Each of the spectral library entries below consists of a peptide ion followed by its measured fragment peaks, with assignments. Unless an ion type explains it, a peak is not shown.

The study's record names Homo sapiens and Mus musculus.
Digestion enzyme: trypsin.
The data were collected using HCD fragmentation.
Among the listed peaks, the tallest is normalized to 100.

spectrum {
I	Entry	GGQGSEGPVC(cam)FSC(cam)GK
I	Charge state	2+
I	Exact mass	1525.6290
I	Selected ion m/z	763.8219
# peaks
101.071:56 Imm-Q
102.055:7 Imm-E
115.051:27 b2
129.102:24 y1-18
130.087:10 y1-17
133.043:6 Imm-C(cam)
147.113:21 y1
186.087:23 int(GQ)
186.123:8 y2-18
204.134:35 y2
215.113:9 a3
226.082:8 b3-17
243.109:29 b3
256.092:15 int(GSE-18)
274.102:7 int(GSE)
283.103:9 b4-17
300.130:23 b4
357.159:7 int(PVC(cam))
364.164:41 y3
369.149:6 b5-18
370.134:11 b5-17
387.160:7 b5
451.197:63 y4
477.712:9 y8^2
498.194:13 b6-18
506.223:7 y9^2
555.221:8 b7-18
598.264:47 y5
697.795:9 y13-18^2
758.295:84 y6
857.362:9 y7
954.417:60 y8
1011.438:100 y9
1122.469:12 y10-18
1140.480:28 y10
1227.514:19 y11
1284.534:35 y12
}
Confidence: 99%

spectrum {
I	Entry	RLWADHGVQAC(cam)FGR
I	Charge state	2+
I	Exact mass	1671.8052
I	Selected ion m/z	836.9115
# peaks
101.071:3 Imm-Q
110.072:8 Imm-H
112.087:8 Imm-R-17
120.081:6 Imm-F
157.108:10 y1-18
158.092:5 y1-17
159.091:4 Imm-W
175.119:16 y1
253.166:7 b2-17
379.208:4 y3
418.710:4 b7^2
468.247:3 b8^2
527.311:4 b4
532.277:7 b9^2
567.794:4 b10^2
610.274:3 y5
625.309:18 b5-17
642.335:100 b5
647.810:4 b11^2
648.312:4 b11^2 isotope
702.316:4 y12^2
758.859:4 y13^2
779.396:5 b6
819.389:5 b7-17
827.904:16 precursor-18^2
828.399:61 precursor-17^2
894.427:8 y8
935.488:4 b8
1014.461:4 y9-17
1031.484:87 y9
1063.547:3 b9
1134.576:3 b10
1146.513:5 y10
1217.546:3 y11
1403.624:4 y12
1498.713:3 b13
1516.714:7 y13
}
Confidence: 99%